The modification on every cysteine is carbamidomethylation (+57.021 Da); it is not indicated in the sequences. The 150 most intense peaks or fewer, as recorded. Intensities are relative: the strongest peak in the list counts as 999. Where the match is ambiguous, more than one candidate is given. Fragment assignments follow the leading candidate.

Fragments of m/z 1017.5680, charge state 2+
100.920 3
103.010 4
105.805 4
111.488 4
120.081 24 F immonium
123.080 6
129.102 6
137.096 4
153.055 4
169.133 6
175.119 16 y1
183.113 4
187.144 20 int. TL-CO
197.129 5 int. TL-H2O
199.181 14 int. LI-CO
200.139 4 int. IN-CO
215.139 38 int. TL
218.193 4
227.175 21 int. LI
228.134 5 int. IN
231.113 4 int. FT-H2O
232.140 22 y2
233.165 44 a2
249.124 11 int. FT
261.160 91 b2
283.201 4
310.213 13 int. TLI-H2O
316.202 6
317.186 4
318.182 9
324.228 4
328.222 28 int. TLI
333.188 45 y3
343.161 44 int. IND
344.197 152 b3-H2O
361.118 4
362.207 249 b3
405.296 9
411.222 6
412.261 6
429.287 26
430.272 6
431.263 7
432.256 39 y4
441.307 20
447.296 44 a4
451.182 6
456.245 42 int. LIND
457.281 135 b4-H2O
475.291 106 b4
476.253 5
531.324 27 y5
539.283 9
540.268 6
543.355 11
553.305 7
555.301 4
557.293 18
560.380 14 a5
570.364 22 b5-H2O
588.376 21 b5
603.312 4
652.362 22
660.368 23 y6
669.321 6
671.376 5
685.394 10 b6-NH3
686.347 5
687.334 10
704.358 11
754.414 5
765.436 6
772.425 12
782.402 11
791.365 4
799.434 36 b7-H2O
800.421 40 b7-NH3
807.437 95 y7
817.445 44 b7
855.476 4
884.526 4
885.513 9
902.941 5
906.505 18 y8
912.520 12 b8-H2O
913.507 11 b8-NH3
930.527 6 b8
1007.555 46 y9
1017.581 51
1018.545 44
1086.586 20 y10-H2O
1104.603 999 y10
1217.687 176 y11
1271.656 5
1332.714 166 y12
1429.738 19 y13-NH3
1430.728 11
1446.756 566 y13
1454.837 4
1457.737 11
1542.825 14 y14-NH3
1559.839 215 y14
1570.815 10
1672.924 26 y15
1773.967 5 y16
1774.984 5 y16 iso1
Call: LFTLINDLPTVFEVVTGR
Certainty: very strong, 99%
Mods: none | Calculated monoisotopic mass: 2033.1197 Da | Error: +0.8 ppm | Share of listed intensity explained: 89% | Cleavages seen: 16 of 17 | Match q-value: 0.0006 | Residues the ladder does not order: L1-F2

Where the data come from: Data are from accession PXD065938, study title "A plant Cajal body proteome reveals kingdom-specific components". The origin of the sample is Nicotiana benthamiana. Cleaved with trypsin. Where isotope peaks gave a fragment's charge, it was converted to its singly charged m/z.